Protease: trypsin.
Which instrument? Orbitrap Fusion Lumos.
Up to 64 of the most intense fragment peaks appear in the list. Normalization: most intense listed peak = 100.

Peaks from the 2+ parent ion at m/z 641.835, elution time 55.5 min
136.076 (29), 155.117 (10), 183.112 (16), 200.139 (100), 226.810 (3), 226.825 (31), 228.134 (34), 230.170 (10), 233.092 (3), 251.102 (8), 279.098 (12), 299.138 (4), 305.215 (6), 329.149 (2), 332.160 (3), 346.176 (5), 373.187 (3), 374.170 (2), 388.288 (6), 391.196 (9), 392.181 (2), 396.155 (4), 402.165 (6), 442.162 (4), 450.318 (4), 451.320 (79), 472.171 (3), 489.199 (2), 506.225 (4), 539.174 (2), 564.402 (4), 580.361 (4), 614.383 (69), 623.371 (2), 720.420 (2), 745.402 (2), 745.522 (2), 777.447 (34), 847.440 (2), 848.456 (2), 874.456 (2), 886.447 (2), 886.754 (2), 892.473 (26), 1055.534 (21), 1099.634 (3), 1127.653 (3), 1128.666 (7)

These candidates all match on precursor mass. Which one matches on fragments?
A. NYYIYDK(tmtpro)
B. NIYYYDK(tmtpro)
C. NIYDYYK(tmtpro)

Candidate C: NIYDYYK(tmtpro).

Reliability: near certain
What each peak is: 136.08 [Imm-Y] | 200.14 [a(2)] | 228.13 [b(2)] | 251.10 [internal YD-CO] | 279.10 [internal YD] | 305.22 [whole tag] | 373.19 [b(3)-H2O] | 374.17 [b(3)-NH3] | 391.20 [b(3)] | 392.18 [internal IYD] | 442.16 [internal YDY] | 451.32 [y(1)] | 489.20 [b(4)-NH3] | 506.23 [b(4)] | 614.38 [y(2)] | 777.45 [y(3)] | 874.46 [y(4)-H2O] | 892.47 [y(4)] | 1055.53 [y(5)]